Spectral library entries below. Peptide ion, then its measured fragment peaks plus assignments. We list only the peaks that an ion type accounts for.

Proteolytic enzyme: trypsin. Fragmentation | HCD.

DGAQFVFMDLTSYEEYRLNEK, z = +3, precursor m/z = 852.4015
120.081  937 "immonium F"
129.103  348 "y1-H2O"
130.087  147 "y1-NH3"
136.076  306 "immonium Y"
145.062  110 "a2"
147.113  231 "y1"
173.056  999 "b2"
200.104  313 "AQ internal"
215.141  137 "LT internal"
216.099  107 "a3"
219.150  446 "FV-CO internal"
226.083  146 "b3-H2O"
244.094  850 "b3"
247.076  174 "MD internal"
247.144  473 "FV internal"
257.126  118 "GAQ internal"
354.144  101 "b4-H2O"
360.162  139 "MDL internal"
372.151  315 "b4"
375.204  106 "QFV internal"
394.145  618 "FMD internal"
394.214  187 "FVF internal"
493.213  118 "VFMD internal"
507.225  101 "FMDL internal"
519.226  285 "b5"
659.385  144 "y5"
665.819  112 "y10^2+"
716.345  178 "y11^2+"
772.886  106 "y12^2+"
773.391  126 "y12^2+ 13C"
822.446  281 "y6"
830.401  179 "y13^2+"
895.919  344 "y14^2+"
951.489  262 "y7"
969.451  360 "y15^2+"
1018.986  169 "y16^2+"
1019.485  295 "y16^2+ 13C"
1080.531  387 "y8"
1092.531  117 "y17^2+"
1243.596  352 "y9"
1313.603  135 "y10-NH3"
1330.631  772 "y10"
1414.637  112 "y11-NH3"
1431.681  718 "y11"
1544.769  238 "y12"
1659.802  263 "y13"
1790.815  122 "y14"
Probability: 0.90

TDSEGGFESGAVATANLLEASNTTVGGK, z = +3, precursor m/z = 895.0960
120.081  152 "immonium F"
129.102  148 "y1-H2O"
130.086  77 "y1-NH3"
145.097  88 "AT-CO internal"
147.113  128 "y1"
155.082  107 "AT-H2O internal"
173.093  179 "AT internal"
186.088  112 "AN internal"
189.088  105 "a2"
200.140  118 "NL-CO internal"
204.135  143 "y2"
215.139  94 "LE-CO internal"
216.099  85 "NT internal"
217.082  361 "b2"
228.136  86 "NL internal"
243.135  106 "LE internal"
261.157  632 "y3"
286.103  75 "b3-H2O"
287.136  191 "TAN internal"
299.173  72 "ANL internal"
304.114  113 "b3"
358.172  81 "ATAN internal"
360.225  287 "y4"
415.148  81 "b4-H2O"
433.157  78 "b4"
461.273  227 "y5"
529.188  65 "b6-H2O"
562.322  176 "y6"
676.253  75 "b7-H2O"
694.269  129 "b7"
763.396  553 "y8"
805.306  100 "b8-H2O"
816.422  75 "y9-H2O"
817.416  78 "y9-NH3"
823.314  138 "b8"
834.434  754 "y9"
945.465  161 "y10-H2O"
963.478  999 "y10"
967.371  79 "b10"
1020.395  197 "b11-H2O"
1038.400  393 "b11"
1058.550  70 "y11-H2O"
1059.532  70 "y11-NH3"
1076.561  794 "y11"
1119.456  112 "b12-H2O"
1137.474  226 "b12"
1189.655  124 "y12"
1208.515  156 "b13"
1291.546  94 "b14-H2O"
1303.686  145 "y13"
1494.645  83 "b16"
Probability: 0.99

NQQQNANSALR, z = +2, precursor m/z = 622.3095
175.120  875 "y1"
226.083  504 "b2-NH3"
243.110  456 "b2"
354.144  261 "b3-NH3"
560.311  270 "y5"
613.311  308 "parent-H2O^2+"
631.342  361 "y6"
745.397  678 "y7"
873.457  832 "y8"
984.494  462 "y9-NH3"
1001.527  999 "y9"
Probability: 0.99

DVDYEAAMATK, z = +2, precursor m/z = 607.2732
129.103  335 "y1-H2O"
130.087  116 "y1-NH3"
136.076  213 "immonium Y"
147.113  193 "y1"
187.108  999 "a2"
215.103  219 "b2"
248.162  81 "y2"
251.103  134 "DY-CO internal"
272.125  31 "EAA internal"
279.099  43 "DY internal"
319.199  104 "y3"
330.130  118 "b3"
408.141  40 "DYE internal"
450.240  85 "y4"
479.177  45 "DYEA internal"
521.279  57 "y5"
592.315  131 "y6"
703.346  34 "y7-H2O"
721.358  118 "y7"
884.415  74 "y8"
981.447  28 "y9-H2O"
999.448  156 "y9"
Probability: 0.99

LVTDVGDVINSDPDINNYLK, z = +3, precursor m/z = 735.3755
129.102  999 "y1-H2O"
130.087  341 "y1-NH3"
136.076  740 "immonium Y"
147.113  707 "y1"
185.165  857 "a2"
213.160  469 "b2"
260.199  240 "y2"
272.126  254 "DVG internal"
429.238  277 "b4"
440.215  131 "PDIN internal"
488.763  408 "y8^2+"
651.345  244 "y5"
682.350  159 "b7-H2O"
700.347  320 "b7"
717.323  132 "PDINNY internal"
764.425  222 "y6"
799.417  210 "b8"
879.454  223 "y7"
976.514  927 "y8"
1292.612  187 "y11"
Probability: 0.99